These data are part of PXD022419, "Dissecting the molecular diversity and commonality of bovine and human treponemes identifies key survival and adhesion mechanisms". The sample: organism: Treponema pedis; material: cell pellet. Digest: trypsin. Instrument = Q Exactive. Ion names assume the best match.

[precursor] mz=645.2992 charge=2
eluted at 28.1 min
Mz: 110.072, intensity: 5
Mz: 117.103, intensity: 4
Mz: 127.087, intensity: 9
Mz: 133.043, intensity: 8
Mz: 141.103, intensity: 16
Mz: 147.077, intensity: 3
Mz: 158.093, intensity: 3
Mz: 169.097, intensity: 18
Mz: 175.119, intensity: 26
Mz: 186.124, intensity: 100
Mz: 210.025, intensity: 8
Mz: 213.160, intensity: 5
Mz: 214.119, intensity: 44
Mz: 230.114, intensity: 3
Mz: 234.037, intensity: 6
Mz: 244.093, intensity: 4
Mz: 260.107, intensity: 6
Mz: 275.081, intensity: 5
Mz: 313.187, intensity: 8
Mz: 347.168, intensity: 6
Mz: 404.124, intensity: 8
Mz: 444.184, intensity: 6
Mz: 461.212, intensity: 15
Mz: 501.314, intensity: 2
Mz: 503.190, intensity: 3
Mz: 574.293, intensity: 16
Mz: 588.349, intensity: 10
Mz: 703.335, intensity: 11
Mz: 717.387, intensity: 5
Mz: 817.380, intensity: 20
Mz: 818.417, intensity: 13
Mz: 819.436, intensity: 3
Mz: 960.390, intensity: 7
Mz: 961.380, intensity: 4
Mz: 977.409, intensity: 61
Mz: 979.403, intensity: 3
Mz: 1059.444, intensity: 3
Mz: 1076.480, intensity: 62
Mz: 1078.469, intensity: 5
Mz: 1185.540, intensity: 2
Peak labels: 186.124 a2+, 1076.480 y9+, 977.409 y8+, 214.119 b2+, 175.119 y1+, 817.380 y7+, 574.293 y5+, 461.212 y4+, 703.335 y6+, 313.187 b3+, 133.043 Imm-C(cam), 404.124 C(+57.02)NE internal, 960.390 y8-NH3+, 260.107 VC(+57.02) internal, 444.184 y4-NH3+, 347.168 y3+, 275.081 C(+57.02)N internal, 244.093 NE internal, 503.190 VC(+57.02)NE internal, 158.093 y1-NH3+, 1059.444 y9-NH3+
Best match: NVVC(+57.02)NEINGDR
ID confidence: confident, 99%
Also possible: none
Modifications: carbamidomethylation on C4; Monoisotopic mass: 1288.5830 Da; Precursor mass error: +0.7 ppm; Bonds covered: 8 of 10; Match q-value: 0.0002; Protein match: Peptidase M16 domain-containing protein (TPE_0593, S6A825); Neutral mass: 1288.584 Da